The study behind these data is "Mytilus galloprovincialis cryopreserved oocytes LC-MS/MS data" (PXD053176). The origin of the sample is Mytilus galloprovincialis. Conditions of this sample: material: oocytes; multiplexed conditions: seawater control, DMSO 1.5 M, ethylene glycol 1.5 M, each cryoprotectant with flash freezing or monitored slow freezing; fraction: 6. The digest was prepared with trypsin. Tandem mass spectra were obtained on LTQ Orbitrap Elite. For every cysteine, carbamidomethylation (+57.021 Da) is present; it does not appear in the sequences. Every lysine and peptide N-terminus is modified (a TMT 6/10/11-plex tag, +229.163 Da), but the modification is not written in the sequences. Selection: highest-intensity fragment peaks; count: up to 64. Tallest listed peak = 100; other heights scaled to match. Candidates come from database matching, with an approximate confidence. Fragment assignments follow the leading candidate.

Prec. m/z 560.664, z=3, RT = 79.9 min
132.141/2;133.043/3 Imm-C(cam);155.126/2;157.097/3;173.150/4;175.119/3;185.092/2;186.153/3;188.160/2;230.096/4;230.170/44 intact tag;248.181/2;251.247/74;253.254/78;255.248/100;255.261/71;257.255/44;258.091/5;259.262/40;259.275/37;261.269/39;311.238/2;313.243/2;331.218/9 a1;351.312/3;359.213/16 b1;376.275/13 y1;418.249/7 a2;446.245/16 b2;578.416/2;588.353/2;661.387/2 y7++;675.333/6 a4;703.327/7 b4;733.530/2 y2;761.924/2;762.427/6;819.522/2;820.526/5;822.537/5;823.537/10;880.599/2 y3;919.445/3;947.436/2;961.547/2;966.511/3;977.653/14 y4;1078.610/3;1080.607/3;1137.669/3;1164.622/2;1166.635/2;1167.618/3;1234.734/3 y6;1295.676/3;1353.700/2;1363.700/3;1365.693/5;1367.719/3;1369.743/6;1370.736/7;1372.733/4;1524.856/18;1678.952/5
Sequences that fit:
* ESPCPFKK 90%
Formula: C68[13C]12H129N14[15N]3O19S
Calculated monoisotopic mass: 1678.9685 Da
Explained intensity: 18%
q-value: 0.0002
Species: Mytilus galloprovincialis